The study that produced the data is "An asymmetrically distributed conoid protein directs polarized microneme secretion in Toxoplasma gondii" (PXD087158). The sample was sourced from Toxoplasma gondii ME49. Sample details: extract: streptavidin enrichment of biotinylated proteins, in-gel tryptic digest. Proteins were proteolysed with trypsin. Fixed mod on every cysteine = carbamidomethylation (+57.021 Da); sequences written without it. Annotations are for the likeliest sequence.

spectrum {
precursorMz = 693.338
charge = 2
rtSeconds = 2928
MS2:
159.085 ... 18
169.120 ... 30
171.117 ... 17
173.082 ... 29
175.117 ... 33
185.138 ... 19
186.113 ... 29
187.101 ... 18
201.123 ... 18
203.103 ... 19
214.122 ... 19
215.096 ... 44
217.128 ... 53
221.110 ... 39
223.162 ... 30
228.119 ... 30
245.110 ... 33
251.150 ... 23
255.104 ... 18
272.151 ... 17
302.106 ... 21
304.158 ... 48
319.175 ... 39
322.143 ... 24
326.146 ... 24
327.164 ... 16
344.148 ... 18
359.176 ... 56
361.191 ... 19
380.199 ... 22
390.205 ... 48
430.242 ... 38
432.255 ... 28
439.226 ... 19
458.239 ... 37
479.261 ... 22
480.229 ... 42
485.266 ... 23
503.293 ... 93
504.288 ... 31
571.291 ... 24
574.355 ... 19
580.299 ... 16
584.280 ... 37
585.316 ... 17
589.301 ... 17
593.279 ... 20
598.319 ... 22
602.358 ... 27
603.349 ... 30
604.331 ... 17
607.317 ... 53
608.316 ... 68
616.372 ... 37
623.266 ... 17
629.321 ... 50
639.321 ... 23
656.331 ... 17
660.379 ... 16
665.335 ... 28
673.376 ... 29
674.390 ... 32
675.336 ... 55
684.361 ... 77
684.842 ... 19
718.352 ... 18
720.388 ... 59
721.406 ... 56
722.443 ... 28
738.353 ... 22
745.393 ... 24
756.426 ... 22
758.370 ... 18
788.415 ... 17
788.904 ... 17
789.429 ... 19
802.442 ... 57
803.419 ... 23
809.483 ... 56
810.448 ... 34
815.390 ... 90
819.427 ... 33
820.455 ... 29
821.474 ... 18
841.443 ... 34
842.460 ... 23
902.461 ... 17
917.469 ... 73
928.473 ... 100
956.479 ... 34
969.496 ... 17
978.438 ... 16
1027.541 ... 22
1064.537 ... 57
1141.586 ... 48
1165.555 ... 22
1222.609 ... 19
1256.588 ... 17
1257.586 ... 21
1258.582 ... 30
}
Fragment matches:
mz,ion
175.117,y1 +R
390.205,y4 +SAG
503.293,y5 +I
616.372,y6 +L
802.442,y8 +GE
917.469,y9 +D
1064.537,y10 +F
1222.609,y12 +GT
322.143,b3 +YGT
ID: YGTFDGELISAGR (probable)
Theoretical neutral mass: 1384.6623 Da; Taxon: Toxoplasma gondii; Precursor neutral mass: 1384.661 Da